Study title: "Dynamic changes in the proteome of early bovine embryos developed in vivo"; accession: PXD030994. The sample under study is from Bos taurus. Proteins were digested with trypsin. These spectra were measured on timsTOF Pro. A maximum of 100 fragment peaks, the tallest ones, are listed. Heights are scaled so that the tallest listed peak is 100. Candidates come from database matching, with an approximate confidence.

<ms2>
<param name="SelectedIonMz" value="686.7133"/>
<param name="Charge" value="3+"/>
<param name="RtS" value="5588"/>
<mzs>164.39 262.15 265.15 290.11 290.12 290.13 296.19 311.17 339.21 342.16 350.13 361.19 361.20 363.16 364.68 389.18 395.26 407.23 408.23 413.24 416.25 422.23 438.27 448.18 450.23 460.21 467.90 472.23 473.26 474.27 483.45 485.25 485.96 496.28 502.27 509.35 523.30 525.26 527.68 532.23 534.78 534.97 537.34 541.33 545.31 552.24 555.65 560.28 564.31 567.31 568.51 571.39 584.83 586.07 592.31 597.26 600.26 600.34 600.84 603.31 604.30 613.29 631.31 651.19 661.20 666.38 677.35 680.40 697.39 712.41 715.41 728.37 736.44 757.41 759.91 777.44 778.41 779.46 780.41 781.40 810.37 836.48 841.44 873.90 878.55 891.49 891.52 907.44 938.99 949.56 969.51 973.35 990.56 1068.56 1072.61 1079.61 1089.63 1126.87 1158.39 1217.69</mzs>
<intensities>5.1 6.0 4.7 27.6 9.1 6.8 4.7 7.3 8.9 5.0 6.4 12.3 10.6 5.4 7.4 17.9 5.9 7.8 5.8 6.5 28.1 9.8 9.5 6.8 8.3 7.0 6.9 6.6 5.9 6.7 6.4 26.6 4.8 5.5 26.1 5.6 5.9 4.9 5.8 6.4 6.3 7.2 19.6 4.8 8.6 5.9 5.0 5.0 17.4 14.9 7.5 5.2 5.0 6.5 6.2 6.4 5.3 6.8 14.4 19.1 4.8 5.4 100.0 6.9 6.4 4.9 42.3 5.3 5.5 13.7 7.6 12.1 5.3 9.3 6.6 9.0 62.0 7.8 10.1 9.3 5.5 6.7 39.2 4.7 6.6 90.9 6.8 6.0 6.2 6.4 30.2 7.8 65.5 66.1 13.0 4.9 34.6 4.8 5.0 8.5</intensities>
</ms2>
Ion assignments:
* 631.31 = b_6
* 891.49 = y_8
* 1068.56 = b_10
* 990.56 = y_9
* 778.41 = y_7
* 677.35 = y_6
* 841.44 = b_8
* 1089.63 = y_10
* 969.51 = b_9
* 416.25 = y_4
* 502.27 = b_5
* 537.34 = int(PLQVV)
* 603.31 = a_6
* 389.18 = b_4
* 567.31 = b_6-CH4SO
* 600.84 = y_11-NH3(2+)
* 1072.61 = y_10-NH3
* 728.37 = b_7
* 438.27 = b_5-CH4SO
* 290.12 = b_3
* 777.44 = b_8-CH4SO
* 545.31 = y_5-H2O
* 1217.69 = y_11
* 600.34 = y_11-H2O(2+)
* 474.27 = a_5
* 413.24 = int(AVLE)
* 363.16 = int(TNF)
* 613.29 = b_6-H2O
Best hit: AM(+15.99)AVLEPLQVVITNFPATK 99%
Calculated monoisotopic mass: 2057.1231 Da
Cleavages seen: 12 of 18
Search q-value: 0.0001
Protein: Glutamine--tRNA ligase (QARS1, Q3MHH4)
Organism: Bos taurus
Order not fixed by the main ion series: A1-A3, N14-F15, P16-K19